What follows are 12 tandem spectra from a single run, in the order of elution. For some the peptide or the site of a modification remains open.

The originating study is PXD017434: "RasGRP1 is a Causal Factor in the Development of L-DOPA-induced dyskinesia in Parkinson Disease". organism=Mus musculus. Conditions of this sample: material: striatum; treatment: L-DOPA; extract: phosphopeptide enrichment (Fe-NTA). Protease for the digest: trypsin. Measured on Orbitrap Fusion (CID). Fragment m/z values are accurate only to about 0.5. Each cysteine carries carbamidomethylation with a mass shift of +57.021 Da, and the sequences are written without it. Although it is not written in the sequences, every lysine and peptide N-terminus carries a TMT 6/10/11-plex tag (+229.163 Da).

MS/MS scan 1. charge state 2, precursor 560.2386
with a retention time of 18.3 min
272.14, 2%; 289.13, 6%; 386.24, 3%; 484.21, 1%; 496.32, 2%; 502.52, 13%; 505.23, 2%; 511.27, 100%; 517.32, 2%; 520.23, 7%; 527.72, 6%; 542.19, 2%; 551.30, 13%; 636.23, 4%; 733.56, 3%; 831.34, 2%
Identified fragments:
y2 +NR: 289.13
y5 +MSE: 636.23
b2 +SS(ph): 484.21
b5 +MSE: 831.34
y2-NH3: 272.14
b2-H3PO4: 386.24
b3-H3PO4: 517.32
precursor-H3PO4^2: 511.27
precursor-H2O^2: 551.30
Potential peptides:
1) SS(ph)MSENR (55%)
2) S(ph)SMSENR (45%)
The doubt is over which residue is modified.
Organism: Mus musculus

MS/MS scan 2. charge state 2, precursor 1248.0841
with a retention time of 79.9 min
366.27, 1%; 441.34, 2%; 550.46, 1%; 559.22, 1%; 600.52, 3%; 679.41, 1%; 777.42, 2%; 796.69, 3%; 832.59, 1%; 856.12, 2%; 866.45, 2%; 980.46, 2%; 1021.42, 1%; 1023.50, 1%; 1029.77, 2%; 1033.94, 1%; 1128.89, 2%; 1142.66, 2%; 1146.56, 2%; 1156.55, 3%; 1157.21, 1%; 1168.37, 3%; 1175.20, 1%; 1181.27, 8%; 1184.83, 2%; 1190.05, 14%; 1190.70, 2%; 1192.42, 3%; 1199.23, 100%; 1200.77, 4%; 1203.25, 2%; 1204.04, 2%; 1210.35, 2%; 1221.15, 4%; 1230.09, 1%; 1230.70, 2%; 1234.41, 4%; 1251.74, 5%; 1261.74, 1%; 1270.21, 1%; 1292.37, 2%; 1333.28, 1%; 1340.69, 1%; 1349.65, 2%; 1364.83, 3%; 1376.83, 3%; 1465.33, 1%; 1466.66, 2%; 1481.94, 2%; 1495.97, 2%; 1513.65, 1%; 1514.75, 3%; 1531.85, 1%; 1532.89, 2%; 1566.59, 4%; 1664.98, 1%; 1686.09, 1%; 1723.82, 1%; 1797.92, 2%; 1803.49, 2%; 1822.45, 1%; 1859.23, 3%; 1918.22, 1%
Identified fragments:
y11: 1146.56
y13 +DD: 1376.83
b4: 600.52
b9: 1234.41
b10 +D: 1349.65
y4-NH3: 441.34
y16-H3PO4^2: 856.12
y17-H3PO4: 1797.92
b8-H3PO4: 1021.42
b10-H3PO4: 1251.74
b11-H3PO4: 1364.83
precursor-H3PO4^2: 1199.23
Potential peptides:
1) EAGLSQS(ph)HDDLSNTTATPSVR (50%)
2) EAGLS(ph)QSHDDLSNTTATPSVR (40%)
The doubt is over which residue is modified.

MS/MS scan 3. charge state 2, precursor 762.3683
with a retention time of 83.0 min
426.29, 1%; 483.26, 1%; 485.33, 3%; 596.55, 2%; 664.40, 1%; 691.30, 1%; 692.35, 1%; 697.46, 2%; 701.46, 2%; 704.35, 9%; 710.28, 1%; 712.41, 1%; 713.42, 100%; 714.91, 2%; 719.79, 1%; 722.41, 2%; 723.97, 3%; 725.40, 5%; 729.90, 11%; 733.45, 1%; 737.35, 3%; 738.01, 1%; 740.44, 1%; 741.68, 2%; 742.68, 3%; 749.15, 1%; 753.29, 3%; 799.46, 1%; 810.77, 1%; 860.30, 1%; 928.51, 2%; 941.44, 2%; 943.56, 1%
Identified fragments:
y7: 725.40
b3-H3PO4: 485.33
b5-H3PO4: 701.46
b7-H3PO4: 943.56
precursor-H3PO4^2: 713.42
precursor-H2O^2: 753.29
Potential peptides:
1) SVS(ph)TDELGPPGR (55%)
2) S(ph)VSTDELGPPGR (30%)
The doubt is over which residue is modified.
Organism: Mus musculus

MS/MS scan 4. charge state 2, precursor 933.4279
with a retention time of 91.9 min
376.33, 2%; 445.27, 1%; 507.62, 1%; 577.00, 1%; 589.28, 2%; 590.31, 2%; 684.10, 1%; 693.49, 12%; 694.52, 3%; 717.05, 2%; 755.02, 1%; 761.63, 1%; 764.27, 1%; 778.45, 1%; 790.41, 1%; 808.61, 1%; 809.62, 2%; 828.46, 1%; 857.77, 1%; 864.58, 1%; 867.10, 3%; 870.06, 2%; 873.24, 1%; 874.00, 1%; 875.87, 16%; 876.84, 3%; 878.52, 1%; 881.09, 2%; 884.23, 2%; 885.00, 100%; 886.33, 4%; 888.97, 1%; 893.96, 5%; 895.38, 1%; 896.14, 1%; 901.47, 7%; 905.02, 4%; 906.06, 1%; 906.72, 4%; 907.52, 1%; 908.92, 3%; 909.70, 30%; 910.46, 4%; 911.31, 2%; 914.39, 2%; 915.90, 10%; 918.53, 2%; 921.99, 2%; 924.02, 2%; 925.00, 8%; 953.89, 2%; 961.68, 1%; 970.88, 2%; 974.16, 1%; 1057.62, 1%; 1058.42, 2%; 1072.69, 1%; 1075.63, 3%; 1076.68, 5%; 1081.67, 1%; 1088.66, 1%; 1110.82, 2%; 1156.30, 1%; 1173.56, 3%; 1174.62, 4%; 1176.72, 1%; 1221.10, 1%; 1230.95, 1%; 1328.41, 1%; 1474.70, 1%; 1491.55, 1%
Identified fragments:
y3 +WMK: 693.49
b8: 1058.42
b9 +D: 1173.56
b9-H3PO4: 1075.63
y3 M+1: 694.52
Potential peptides:
1) SQGSTS(ph)NSDWMK (60%)
2) SQGST(ph)SNSDWMK (25%)
3) something else (15%)
The doubt is over which residue is modified.
Organism: Mus musculus

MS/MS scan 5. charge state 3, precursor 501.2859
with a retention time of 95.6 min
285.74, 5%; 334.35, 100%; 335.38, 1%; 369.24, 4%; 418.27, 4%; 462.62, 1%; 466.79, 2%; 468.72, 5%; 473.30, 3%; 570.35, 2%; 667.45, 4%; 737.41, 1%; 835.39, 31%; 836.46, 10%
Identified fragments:
y2 +PK: 473.30
y3 +P: 570.35
y3^2: 285.74
y4 +P: 667.45
y4^2: 334.35
b5: 835.39
b5-H3PO4: 737.41
b5-H3PO4^2: 369.24
precursor-H3PO4^3: 468.72
b5 M+1: 836.46
Potential peptides:
1) LVS(ph)PEPPPK (85%)
2) something else (15%)
Elemental formula: C61[13C]8H115N12[15N]2O20P
Monoisotopic mass: 1500.8359 Da
Error: -0.0 ppm

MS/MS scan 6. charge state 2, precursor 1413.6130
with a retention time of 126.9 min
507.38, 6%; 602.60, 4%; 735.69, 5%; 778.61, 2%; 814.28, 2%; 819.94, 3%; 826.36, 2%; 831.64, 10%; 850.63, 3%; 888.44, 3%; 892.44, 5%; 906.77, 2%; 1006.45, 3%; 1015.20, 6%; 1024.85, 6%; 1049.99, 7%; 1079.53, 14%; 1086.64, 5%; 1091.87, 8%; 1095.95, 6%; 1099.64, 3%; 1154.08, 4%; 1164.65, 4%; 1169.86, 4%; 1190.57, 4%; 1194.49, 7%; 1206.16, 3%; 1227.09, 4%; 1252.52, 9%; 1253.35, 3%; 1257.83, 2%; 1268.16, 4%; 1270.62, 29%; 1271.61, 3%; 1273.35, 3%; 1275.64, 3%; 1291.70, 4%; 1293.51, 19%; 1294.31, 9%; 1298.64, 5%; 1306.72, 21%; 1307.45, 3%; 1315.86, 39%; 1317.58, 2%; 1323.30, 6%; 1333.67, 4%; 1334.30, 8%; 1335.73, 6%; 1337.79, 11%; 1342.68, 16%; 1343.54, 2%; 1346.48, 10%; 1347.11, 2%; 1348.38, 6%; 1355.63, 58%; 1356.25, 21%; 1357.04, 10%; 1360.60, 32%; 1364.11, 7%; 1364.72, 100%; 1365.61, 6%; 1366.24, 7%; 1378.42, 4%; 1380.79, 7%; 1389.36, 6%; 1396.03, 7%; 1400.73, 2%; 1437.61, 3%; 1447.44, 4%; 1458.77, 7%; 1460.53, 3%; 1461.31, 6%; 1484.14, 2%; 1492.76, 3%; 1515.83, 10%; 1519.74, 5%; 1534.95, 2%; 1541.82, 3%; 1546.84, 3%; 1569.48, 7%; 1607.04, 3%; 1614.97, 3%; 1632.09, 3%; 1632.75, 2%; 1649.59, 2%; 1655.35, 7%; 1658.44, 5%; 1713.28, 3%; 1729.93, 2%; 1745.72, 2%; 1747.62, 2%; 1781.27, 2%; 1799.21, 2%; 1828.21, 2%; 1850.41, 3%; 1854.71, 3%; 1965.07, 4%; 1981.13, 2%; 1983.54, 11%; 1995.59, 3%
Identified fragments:
y2 +MK: 507.38
y5 +DLD: 850.63
y7 +TQ: 1079.53
y8 +D: 1194.49
y10 +PS(ph): 1458.77
b5: 831.64
b6 +G: 888.44
b8 +PT: 1086.64
b12: 1632.75
b13 +D: 1747.62
y10-H3PO4: 1360.60
y11-H3PO4: 1541.82
b5-NH3: 814.28
b10-H3PO4: 1270.62
b13-H3PO4: 1649.59
precursor-H3PO4^2: 1364.72
b10-H3PO4 M+1: 1271.61
Potential peptides:
1) EENQTGPTTT(ph)PS(ph)DTQDLDMK (80%)
2) EENQTGPTT(ph)TPS(ph)DTQDLDMK (15%)
The doubt is over which residue is modified.
Organism: Mus musculus

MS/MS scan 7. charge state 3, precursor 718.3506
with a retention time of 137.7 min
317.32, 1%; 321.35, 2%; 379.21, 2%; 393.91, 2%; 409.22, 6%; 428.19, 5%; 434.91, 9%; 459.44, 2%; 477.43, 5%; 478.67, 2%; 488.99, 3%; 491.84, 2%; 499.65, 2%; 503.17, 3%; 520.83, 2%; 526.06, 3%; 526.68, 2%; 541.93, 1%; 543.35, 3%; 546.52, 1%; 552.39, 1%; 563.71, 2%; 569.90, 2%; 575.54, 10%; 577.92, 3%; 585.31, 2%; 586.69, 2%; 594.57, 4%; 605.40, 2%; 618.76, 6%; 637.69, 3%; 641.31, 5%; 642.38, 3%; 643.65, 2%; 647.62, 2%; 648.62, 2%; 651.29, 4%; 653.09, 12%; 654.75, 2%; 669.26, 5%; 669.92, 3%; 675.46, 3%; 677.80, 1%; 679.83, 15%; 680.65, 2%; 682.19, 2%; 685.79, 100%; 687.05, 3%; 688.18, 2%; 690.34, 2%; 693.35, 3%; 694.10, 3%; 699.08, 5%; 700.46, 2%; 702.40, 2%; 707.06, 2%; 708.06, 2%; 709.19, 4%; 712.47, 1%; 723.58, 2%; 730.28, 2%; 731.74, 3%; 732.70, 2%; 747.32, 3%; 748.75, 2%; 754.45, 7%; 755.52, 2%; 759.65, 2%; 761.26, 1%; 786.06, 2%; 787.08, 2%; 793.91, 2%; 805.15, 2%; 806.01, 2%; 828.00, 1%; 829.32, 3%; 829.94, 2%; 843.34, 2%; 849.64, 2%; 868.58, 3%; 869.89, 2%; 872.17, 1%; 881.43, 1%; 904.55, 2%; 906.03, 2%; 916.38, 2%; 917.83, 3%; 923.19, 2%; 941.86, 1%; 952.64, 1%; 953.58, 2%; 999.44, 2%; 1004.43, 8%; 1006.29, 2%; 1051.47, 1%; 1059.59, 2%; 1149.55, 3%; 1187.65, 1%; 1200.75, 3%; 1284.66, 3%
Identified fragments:
y3 +PHR: 409.22
y9: 1149.55
y9^2: 575.54
y10^2 +S: 618.76
b4: 641.31
b5 +L: 754.45
b7 +YS: 1004.43
b9 +PV: 1200.75
y7-H3PO4^2: 428.19
y10-H3PO4^2: 569.90
y11-H3PO4^2: 651.29
y11-H3PO4^3: 434.91
y12-H3PO4^2: 708.06
y15-H3PO4^2: 869.89
precursor-H3PO4^3: 685.79
b5 M+1: 755.52
Potential peptides:
1) SPQVLYSPVS(ph)PLS(ph)PHR (99%)
Elemental formula: C88[13C]4H148N23[15N]O31P2
Monoisotopic mass: 2152.0322 Da
Error: -1.0 ppm
Organism: Mus musculus

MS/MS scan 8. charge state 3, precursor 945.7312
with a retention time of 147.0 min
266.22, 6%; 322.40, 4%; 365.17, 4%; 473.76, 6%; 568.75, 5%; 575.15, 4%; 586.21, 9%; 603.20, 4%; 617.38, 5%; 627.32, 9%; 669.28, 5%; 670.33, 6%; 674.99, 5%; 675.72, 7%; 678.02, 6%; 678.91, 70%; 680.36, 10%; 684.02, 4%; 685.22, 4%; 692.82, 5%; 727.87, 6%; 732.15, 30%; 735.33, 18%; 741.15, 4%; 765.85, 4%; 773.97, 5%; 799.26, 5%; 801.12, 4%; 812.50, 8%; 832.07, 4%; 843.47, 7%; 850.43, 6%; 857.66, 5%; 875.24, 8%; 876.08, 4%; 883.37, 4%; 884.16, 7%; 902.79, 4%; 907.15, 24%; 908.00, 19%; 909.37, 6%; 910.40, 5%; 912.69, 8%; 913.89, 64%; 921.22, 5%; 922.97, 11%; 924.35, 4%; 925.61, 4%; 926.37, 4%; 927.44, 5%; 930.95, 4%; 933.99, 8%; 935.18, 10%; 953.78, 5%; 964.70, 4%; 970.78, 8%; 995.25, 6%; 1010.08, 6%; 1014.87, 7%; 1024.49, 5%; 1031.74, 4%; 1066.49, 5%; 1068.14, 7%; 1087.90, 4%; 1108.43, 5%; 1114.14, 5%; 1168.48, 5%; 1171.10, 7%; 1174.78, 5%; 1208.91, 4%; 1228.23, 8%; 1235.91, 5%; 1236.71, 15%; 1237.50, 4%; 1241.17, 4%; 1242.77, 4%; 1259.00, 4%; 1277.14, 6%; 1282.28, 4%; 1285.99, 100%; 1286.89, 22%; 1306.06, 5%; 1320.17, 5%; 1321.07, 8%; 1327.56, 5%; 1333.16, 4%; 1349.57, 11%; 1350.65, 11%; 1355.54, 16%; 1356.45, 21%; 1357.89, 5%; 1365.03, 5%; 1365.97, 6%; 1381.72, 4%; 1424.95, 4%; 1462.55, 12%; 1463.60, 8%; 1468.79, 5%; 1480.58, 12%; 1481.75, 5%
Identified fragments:
y3 +VSC: 365.17
y11^2: 586.21
y13 +PS: 1355.54
y14^2 +L: 735.33
b11: 1480.58
b22^2: 1285.99
b9-H3PO4: 1168.48
b10-H2O: 1349.57
b11-H2O: 1462.55
b14-H3PO4^2: 812.50
b22-H3PO4^2: 1236.71
b11 M+1: 1481.75
Potential peptides:
1) TLSQS(ph)SES(ph)GTLPSGPPGHTMEVSC (15%)
2) TLS(ph)QSSES(ph)GTLPSGPPGHTMEVSC (15%)
3) TLSQS(ph)S(ph)ESGTLPSGPPGHTMEVSC (15%)
4) TLS(ph)QSS(ph)ESGTLPSGPPGHTMEVSC (10%)
5) something else (45%)
The doubt is over which residue is modified.

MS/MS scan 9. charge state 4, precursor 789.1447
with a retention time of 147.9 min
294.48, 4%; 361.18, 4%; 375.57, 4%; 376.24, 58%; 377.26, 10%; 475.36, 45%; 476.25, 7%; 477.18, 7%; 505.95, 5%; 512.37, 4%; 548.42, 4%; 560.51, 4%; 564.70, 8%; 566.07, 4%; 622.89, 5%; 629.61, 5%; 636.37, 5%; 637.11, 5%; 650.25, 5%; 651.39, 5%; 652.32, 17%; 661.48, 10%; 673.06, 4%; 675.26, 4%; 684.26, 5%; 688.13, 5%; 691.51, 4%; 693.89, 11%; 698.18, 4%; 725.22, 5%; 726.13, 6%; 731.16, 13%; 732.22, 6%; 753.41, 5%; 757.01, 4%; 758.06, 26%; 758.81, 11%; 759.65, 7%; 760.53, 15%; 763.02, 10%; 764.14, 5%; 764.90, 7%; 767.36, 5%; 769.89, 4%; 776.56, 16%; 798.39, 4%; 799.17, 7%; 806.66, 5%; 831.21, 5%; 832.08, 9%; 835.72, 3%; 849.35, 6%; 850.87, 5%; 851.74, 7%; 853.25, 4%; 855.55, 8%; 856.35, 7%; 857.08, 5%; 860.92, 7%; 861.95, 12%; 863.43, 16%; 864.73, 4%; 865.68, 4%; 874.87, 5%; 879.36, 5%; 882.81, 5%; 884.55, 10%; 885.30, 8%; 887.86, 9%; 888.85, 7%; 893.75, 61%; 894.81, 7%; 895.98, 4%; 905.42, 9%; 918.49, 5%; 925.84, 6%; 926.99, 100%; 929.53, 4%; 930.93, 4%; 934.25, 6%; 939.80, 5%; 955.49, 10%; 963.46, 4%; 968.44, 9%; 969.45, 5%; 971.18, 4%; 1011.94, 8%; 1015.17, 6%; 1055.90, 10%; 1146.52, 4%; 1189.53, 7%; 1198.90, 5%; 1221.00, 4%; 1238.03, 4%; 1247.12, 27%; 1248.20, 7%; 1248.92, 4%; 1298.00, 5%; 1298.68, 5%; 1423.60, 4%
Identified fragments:
y1 +K: 376.24
y2 +V: 475.36
y3 +W: 661.48
y4 +D: 776.56
y5 +S: 863.43
y13^2: 884.55
b8^2: 693.89
b9^2 +Q: 758.06
b12^2 +SQG: 893.75
b17^2: 1189.53
b18^2 +D: 1247.12
y1 M+1: 377.26
y2 M+1: 476.25
Potential peptides:
1) KVAELEEEQSQGSSS(ph)YSDWVK (30%)
2) KVAELEEEQSQGSS(ph)SYSDWVK (25%)
3) KVAELEEEQS(ph)QGSSSYSDWVK (20%)
4) KVAELEEEQSQGS(ph)SSYSDWVK (10%)
The doubt is over which residue is modified.
Organism: Mus musculus

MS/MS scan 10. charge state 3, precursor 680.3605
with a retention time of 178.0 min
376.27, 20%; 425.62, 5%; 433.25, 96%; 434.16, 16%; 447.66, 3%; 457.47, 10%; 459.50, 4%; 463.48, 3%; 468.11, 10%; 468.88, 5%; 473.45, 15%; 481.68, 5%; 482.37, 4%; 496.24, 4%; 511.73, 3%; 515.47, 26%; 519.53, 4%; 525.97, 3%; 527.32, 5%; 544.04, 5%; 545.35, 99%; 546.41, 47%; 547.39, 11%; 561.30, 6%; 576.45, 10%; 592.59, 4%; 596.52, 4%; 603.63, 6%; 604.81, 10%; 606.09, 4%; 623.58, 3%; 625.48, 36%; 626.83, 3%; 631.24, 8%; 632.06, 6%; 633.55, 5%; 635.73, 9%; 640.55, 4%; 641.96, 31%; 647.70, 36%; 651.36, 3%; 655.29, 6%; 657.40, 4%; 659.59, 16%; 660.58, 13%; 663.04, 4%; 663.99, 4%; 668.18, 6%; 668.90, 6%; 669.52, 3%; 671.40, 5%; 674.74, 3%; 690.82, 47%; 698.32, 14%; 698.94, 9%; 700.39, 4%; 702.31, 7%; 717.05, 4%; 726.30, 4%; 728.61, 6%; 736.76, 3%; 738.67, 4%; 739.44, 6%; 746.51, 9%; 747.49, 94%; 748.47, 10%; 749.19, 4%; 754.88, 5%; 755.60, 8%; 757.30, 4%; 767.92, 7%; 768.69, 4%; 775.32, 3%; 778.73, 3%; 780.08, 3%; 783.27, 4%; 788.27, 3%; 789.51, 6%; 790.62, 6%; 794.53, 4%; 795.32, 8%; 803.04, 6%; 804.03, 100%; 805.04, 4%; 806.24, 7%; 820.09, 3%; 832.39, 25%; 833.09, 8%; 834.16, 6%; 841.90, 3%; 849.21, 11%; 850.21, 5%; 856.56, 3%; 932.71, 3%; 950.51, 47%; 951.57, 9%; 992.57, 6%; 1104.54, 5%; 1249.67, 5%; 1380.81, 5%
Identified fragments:
y1 +K: 376.27
y2 +G: 433.25
y4 +LI: 659.59
b2 +NL: 457.47
b9: 1249.67
b9^2: 625.48
b10^2 +M: 690.82
b11^2 +L: 747.49
b12^2 +I: 804.03
b13^2 +G: 832.39
b9-H3PO4^2: 576.45
b10-H3PO4^2: 641.96
b11-H3PO4^2: 698.32
precursor-H3PO4^3: 647.70
y2 M+1: 434.16
Potential peptides:
1) NLPS(ph)LGDNEMLIGK (99%)
Elemental formula: C80[13C]8H150N19[15N]2O29PS
Monoisotopic mass: 2038.0576 Da
Error: +1.0 ppm
Organism: Mus musculus

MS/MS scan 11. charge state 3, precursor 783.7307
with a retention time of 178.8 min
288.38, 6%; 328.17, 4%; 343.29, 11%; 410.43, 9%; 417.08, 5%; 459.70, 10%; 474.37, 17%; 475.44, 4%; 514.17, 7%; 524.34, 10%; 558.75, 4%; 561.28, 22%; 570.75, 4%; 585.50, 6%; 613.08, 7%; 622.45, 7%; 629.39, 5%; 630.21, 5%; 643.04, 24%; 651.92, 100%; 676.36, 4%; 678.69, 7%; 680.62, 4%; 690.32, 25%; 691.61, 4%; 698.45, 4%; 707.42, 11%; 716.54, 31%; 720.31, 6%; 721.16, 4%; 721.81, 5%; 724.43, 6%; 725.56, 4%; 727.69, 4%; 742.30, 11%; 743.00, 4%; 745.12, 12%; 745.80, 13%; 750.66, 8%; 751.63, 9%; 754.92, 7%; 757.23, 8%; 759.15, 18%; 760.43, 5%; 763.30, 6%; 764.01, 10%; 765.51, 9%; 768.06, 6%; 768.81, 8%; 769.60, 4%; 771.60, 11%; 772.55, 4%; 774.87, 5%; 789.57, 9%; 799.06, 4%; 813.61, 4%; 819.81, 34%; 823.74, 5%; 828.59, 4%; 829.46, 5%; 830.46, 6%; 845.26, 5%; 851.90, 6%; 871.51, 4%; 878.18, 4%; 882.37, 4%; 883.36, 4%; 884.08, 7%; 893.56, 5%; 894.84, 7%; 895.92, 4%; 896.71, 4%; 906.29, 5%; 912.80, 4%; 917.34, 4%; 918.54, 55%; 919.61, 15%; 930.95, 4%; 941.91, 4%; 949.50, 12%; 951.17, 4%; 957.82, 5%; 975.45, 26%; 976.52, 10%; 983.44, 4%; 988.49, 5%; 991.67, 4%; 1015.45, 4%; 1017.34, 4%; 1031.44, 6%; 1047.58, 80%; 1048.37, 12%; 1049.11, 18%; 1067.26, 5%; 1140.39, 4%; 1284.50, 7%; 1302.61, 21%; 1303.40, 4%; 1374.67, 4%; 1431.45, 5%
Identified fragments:
y4: 474.37
y5 +S: 561.28
y6 +E: 690.32
y7 +V: 789.57
y9 +GE: 975.45
y12 +PTE: 1302.61
y12^2: 651.92
b1 +L: 343.29
b4 +PS(ph)I: 720.31
b5^2 +V: 410.43
b7 +VE: 1047.58
b10 +PTE: 1374.67
b13^2 +GEV: 830.46
y12-H2O^2: 643.04
b4-H3PO4: 622.45
y8^2 or b6^2: 459.70
b11-H2O^2 or y13-H2O^2: 707.42
y13^2 or b11^2: 716.54
b6 or y8: 918.54
y4 M+1: 475.44
y9 M+1: 976.52
Potential peptides:
1) LPS(ph)IVVEPTEGEVESGELR (98%)
Elemental formula: C96[13C]4H167N23[15N]O38P
Monoisotopic mass: 2348.1715 Da
Error: -0.5 ppm
Organism: Mus musculus

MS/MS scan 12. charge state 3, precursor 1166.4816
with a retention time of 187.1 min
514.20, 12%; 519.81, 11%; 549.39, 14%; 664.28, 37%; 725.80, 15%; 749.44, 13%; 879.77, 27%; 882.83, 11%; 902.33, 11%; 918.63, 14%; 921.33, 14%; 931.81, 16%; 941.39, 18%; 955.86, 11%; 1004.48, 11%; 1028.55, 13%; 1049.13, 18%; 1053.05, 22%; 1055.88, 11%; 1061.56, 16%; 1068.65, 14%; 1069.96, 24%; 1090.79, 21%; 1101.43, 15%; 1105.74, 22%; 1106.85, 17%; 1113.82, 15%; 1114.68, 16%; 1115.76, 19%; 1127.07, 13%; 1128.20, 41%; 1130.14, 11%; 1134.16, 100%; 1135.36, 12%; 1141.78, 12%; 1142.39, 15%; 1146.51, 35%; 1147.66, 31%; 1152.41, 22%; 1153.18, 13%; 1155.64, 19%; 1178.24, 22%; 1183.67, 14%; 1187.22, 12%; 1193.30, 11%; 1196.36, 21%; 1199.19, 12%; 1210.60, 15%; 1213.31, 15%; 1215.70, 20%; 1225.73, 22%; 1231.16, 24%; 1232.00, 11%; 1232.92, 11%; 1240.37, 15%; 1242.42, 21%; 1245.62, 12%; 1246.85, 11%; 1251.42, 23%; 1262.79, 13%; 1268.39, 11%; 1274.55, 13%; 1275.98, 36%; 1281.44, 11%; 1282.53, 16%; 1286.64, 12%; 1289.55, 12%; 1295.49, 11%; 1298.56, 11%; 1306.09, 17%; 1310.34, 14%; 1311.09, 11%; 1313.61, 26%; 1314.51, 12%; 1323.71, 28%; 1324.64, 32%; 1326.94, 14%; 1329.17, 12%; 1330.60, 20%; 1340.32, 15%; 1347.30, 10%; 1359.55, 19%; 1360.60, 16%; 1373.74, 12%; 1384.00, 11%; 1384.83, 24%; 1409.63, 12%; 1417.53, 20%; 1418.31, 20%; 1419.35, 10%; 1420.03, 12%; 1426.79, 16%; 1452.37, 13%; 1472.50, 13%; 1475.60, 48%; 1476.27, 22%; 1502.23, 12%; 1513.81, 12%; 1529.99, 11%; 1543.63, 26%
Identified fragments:
y4: 549.39
y5 +D: 664.28
y8 +SAV: 921.33
y9 +F: 1068.65
y12 +LQY: 1472.50
y21^2: 1298.56
b6: 902.33
b8 +ED: 1146.51
b16^2: 1069.96
b22^2: 1417.53
y11 or b11-H3PO4: 1359.55
b8 M+1: 1147.66
Potential peptides:
1) SAVHYDEDSGS(ph)EEET(ph)LQYFSAVDPNYR (30%)
2) SAVHYDEDS(ph)GSEEET(ph)LQYFSAVDPNYR (25%)
3) SAVHYDEDS(ph)GS(ph)EEETLQYFSAVDPNYR (10%)
4) SAVHY(ph)DEDSGSEEET(ph)LQYFSAVDPNYR (5%)
5) something else (30%)
The doubt is over which residue is modified.